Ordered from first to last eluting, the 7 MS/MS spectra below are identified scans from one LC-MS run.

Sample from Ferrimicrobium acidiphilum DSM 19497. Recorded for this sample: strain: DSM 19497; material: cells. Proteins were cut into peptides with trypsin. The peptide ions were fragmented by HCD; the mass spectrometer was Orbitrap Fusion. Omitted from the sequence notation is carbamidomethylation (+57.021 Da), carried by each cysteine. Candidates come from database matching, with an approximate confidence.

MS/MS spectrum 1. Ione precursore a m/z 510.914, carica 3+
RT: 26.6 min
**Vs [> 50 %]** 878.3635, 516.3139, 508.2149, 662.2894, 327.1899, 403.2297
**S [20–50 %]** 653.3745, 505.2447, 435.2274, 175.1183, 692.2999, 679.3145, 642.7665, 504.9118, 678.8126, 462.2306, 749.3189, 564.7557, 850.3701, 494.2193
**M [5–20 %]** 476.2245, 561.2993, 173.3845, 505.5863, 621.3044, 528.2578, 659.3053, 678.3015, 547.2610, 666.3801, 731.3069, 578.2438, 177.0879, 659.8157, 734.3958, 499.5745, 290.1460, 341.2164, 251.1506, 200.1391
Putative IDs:
#1 GRFDAN[+0.9840]SEHLLDR: near certain, 99%
Modified residues: deamidation on N6; Molecular formula: C64H99N21O23; Explained intensity: 80%; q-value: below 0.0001; Order taken from the database: G1-R2, F3-D4
Peak annotations:
  878.36 b8
  516.31 y4
  508.21 b9²⁺
  662.29 b6
  327.19 y5²⁺
  403.23 y3
  653.37 y5
  505.24 precursor-H2O³⁺ iso1
  435.23 y7²⁺
  175.12 y1
  679.31 b12²⁺ iso1
  504.91 precursor-H2O³⁺
  678.81 b12²⁺
  749.32 b7
  564.76 b10²⁺
  850.37 a8
  476.22 b4
  621.30 b11²⁺
  528.26 y9²⁺
  659.31 y11²⁺
  547.26 b5
  731.31 b7-H2O
  290.15 y2
  251.15 internal HL

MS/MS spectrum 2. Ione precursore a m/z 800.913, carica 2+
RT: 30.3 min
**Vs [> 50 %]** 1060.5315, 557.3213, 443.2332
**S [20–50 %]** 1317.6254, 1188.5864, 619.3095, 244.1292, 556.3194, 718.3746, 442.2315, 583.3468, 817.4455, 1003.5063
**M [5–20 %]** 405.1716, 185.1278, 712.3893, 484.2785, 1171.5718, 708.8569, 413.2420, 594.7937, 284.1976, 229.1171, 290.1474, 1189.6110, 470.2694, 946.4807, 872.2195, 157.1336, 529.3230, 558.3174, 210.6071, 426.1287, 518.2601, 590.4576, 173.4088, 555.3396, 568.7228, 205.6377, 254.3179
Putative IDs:
#1 AIVEQGGEVVTLN[+0.9840]DR: near certain, 98%
Modified residues: deamidation on N13; Molecular formula: C67H113N19O26; Explained intensity: 54%; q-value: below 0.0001; Order taken from the database: A1-I2, D14-R15
Peak annotations:
  1060.53 y10
  1317.63 y12
  1188.59 y11
  619.31 y5
  718.37 y6
  817.45 y7
  1003.51 y9
  405.17 y3
  185.13 b2
  1171.57 y11-NH3
  708.86 y13²⁺
  413.24 b4
  594.79 y11²⁺
  284.20 b3
  229.12 internal VE
  290.15 y2
  946.48 y8
  157.13 a2
  518.26 y4

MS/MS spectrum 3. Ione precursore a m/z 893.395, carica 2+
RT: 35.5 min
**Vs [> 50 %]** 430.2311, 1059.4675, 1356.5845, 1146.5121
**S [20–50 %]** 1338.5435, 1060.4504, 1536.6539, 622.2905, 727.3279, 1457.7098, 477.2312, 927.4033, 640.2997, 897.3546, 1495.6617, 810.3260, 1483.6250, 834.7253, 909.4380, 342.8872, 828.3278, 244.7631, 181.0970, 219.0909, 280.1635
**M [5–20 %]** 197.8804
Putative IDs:
#1 FDLTYSPEDNSSPTVN: very likely, 90%
Modified residues: none; Molecular formula: C77H112N18O31; Explained intensity: 54%; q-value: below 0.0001; Peptide ends: one end was not made by the enzyme; Order taken from the database: F1-T4, P7-S12, P13-N16
Peak annotations:
  430.23 y4
  1059.47 y10
  1356.58 b12
  1146.51 y11
  1338.54 b12-H2O
  1536.65 b14-H2O
  622.29 b5-H2O
  727.33 b6
  477.23 b4
  640.30 b5

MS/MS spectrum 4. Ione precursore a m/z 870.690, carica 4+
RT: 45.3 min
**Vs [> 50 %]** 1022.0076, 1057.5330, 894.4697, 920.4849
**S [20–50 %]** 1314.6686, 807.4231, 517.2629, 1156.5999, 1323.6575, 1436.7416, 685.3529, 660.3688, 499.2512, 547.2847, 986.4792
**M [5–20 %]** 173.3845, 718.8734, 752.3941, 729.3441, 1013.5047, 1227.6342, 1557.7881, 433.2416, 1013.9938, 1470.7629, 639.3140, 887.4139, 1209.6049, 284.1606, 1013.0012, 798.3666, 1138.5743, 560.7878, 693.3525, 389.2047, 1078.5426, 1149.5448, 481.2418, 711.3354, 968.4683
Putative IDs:
#1 TSLSQPAPSPTAANLPDTTASGVSAVYSFLNSQAK isolated at M+1: near certain, 99%
Modified residues: none; Molecular formula: C151H240N40O54; Explained intensity: 69%; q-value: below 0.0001; Order taken from the database: T1-S4, P6-A7, P8-A12, P16-A20, G22-V23, S28-F29, S32-K35
Peak annotations:
  1022.01 y20²⁺
  1057.53 y9
  894.47 y8
  1314.67 y12
  517.26 b5
  1156.60 y10
  1323.66 b14
  1436.74 b15
  685.35 b7
  660.37 y6
  499.25 b5-H2O
  547.28 y5
  1013.50 y20-H2O²⁺ iso1
  1227.63 y11
  1557.79 y15
  433.24 y4
  1470.76 y14
  1209.60 b13
  284.16 b3-H2O
  1013.00 y20-H2O²⁺
  1138.57 b12
  389.20 b4
  1078.54 y21²⁺

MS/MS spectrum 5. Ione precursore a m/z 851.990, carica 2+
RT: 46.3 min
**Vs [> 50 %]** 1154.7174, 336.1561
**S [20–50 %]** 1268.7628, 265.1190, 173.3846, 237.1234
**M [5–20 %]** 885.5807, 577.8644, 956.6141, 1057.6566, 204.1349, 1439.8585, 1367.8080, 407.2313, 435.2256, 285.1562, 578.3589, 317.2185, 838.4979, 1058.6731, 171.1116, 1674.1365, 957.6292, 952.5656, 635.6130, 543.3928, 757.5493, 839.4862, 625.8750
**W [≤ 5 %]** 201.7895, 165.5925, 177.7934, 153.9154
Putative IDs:
#1 TYAVNPTATLQLLLGK: near certain, 99%
Modified residues: none; Molecular formula: C78H131N19O23; Explained intensity: 76%; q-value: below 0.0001; Peptide ends: one end was not made by the enzyme; Order taken from the database: T1-Y2, T9-Q11, G15-K16
Peak annotations:
  1154.72 y11
  336.16 b3
  1268.76 y12
  265.12 b2
  237.12 a2
  885.58 y8
  577.86 y11²⁺
  956.61 y9
  1057.66 y10
  204.13 y2
  407.23 a4
  435.23 b4
  285.16 internal AVN
  317.22 y3
  171.11 internal AV
  543.39 y5
  625.88 y12-H2O²⁺

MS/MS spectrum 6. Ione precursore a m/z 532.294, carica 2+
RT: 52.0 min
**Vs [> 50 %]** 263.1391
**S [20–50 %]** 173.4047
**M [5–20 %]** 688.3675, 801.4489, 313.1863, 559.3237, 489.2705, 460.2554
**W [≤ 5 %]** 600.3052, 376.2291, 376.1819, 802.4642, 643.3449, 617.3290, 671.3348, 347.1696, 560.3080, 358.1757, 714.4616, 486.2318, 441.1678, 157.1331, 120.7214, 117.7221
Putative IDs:
#1 LAQFVELPF: near certain, 99%
Modified residues: none; Molecular formula: C53H78N10O13; Explained intensity: 72%; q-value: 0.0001; Peptide ends: one end was not made by the enzyme; Order taken from the database: L1-Q3, P8-F9
Peak annotations:
  263.14 y2
  688.37 b6
  801.45 b7
  313.19 b3
  559.32 b5
  489.27 internal FVEL
  460.26 b4
  671.33 b6-NH3
  347.17 internal AQF
  157.13 a2

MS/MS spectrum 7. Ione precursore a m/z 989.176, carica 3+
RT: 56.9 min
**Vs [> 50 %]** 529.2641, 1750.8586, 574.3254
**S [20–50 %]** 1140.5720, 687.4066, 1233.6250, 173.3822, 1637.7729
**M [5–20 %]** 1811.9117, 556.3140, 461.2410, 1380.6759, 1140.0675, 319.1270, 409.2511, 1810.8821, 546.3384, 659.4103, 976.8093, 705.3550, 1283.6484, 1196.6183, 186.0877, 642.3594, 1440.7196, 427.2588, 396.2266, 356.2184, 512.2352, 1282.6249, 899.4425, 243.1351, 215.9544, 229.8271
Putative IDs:
#1 ELLAFIPGGVSAPWFFPEHLDIPLGQD: very likely, 90%
Modified residues: none; Molecular formula: C143H205N31O38; Explained intensity: 56%; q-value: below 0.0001; Peptide ends: one end was not made by the enzyme; Order taken from the database: E1-L2, P7-A12, P13-F15, P17-I22, P23-L24, G25-D27
Peak annotations:
  529.26 y5
  574.33 b5
  687.41 b6
  1233.63 y11
  556.31 b5-H2O
  1380.68 y12
  1140.07 y21²⁺
  319.13 y3
  409.25 b4-H2O
  1810.88 y15
  705.36 internal PEHLDI
  1196.62 y22²⁺
  186.09 internal GQ
  427.26 b4
  396.23 internal PLGQ
  356.22 b3
  512.24 y5-NH3
  243.14 b2